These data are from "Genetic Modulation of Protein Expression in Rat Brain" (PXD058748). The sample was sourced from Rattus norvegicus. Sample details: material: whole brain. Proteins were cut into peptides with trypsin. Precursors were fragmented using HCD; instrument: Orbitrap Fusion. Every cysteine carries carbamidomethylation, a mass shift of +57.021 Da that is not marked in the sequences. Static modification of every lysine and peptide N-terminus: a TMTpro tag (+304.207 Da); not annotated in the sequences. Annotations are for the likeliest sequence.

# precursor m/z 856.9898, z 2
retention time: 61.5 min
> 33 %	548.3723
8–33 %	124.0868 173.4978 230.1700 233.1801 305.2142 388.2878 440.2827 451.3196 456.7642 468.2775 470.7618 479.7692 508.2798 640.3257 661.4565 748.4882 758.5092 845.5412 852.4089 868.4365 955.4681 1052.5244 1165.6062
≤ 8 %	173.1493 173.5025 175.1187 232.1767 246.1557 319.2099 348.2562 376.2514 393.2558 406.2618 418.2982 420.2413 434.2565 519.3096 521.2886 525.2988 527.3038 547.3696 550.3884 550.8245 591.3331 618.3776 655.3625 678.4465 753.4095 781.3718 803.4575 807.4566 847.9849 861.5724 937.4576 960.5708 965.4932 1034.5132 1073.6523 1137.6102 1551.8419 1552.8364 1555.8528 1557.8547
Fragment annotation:
- y1, 451.3196
- y3, 661.4565
- y4, 748.4882
- y5, 861.5724
- b1, 434.2565
- b2, 521.2886
- b4, 781.3718
- b5, 852.4089
- b6, 965.4932
- b7, 1052.5244
- b7-H2O, 1034.5132
- a1, 406.2618
- parent-H2O^2, 847.9849
- cleaved tag, 305.2142
Proposed peptides:
- ESMEAISPLK: 70%
- ESMEAISLPK: 30%